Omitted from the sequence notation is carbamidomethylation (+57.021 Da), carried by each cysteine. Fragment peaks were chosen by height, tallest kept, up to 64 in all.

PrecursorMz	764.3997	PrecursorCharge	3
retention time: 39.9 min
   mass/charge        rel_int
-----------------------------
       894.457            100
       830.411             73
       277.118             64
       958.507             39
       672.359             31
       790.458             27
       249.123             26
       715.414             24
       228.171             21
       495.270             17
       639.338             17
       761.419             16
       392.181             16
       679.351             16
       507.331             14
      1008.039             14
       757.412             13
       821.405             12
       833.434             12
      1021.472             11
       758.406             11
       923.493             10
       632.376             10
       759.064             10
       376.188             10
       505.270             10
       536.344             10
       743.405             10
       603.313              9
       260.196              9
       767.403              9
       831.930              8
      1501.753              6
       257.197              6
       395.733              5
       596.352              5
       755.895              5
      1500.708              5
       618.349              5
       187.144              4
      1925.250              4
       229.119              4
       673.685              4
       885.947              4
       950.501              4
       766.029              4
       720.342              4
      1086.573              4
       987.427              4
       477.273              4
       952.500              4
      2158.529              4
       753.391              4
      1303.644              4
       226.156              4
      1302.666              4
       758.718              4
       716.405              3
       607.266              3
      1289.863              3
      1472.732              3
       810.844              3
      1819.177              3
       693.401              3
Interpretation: FEVKKEPVETDRIISQCGR (99%)
Precursor error: +1.4 ppm
Backbone bonds with an ion: 11 of 18
Protein match: Transcription factor Maf (MAF, O75444)
Position in protein: 30-48
Organism: Homo sapiens
Precursor neutral mass: 2290.177 Da
Residues the ladder does not order: F1-E2, P7-E9, T10-D11, S15-Q16, C17-R19
Peak identities: 894.457: y15 2+, 830.411: y14 2+, 277.118: b2, 958.507: y16 2+, 672.359: y17 3+, 249.123: a2, 228.171: int(VK), 495.270: y8 2+, 639.338: y16 3+, 761.419: b6, 1008.039: y17 2+, 821.405: y14-H2O 2+, 833.434: y7, 758.406: prec-H2O 3+, 632.376: b5, 376.188: b3, 743.405: b6-H2O, 603.313: y10 2+, 257.197: int(KK), 229.119: int(EV), 885.947: y15-NH3 2+, 950.501: b16 2+, 720.342: y6, 1086.573: b9, 1302.666: b11, 758.718: prec-NH3 3+, 607.266: y5

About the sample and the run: Sample: Homo sapiens. Recorded for this sample: strain: U2OS; treatment: untreated; time: 0 h; extract: His10-SUMO-2 conjugate purification (denaturing). The protease here was trypsin. Fragmented by HCD.